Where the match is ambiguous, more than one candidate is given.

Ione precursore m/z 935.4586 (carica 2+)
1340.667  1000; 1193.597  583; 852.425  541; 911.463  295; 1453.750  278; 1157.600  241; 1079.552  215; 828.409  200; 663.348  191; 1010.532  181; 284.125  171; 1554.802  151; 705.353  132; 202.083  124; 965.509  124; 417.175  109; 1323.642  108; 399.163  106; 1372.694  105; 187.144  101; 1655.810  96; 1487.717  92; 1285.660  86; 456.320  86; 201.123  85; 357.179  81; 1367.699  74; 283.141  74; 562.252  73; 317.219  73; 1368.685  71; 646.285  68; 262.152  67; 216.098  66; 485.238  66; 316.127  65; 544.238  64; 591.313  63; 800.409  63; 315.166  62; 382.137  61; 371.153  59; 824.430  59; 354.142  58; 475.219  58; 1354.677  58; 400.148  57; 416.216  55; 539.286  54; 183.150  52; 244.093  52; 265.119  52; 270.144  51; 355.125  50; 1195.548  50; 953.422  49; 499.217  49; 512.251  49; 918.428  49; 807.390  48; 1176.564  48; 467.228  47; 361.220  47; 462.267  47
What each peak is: [(262.152, "y2 +SR"), (361.220, "y3 +V"), (462.267, "y4 +T"), (591.313, "y5 +E"), (705.353, "y6 +N"), (852.425, "y7 +F"), (965.509, "y8 +I"), (1079.552, "y9 +N"), (1193.597, "y10 +N"), (1340.667, "y11 +F"), (1453.750, "y12 +L"), (1554.802, "y13 +T"), (202.083, "b2 +SN"), (316.127, "b3 +N"), (417.175, "b4 +T"), (1176.564, "y10-NH3"), (1323.642, "y11-NH3"), (399.163, "b4-H2O"), (400.148, "b4-NH3"), (512.251, "b5-H2O"), (201.123, "internal-TV"), (216.098, "internal-NT"), (244.093, "internal-NE")]
Best hit: SNNTLFNNIFNETVSR (99%)
Modified residues: none
Molecular formula: C80H124N24O28
Theoretical neutral mass: 1868.9017 Da
Error: +0.5 ppm
Bond coverage: 13 of 15
From protein: Pre-mRNA-processing factor 39 (PRP39, P39682)
Residues whose order the peaks leave open: S1-N2, S15-R16

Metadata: The sample under study is from Saccharomyces cerevisiae. Sample details: material: affinity pull-down eluate. Protease used: trypsin. The instrument was Orbitrap Fusion Lumos. Fragment m/z values are singly charged equivalents where a charge could be assigned, and as recorded otherwise.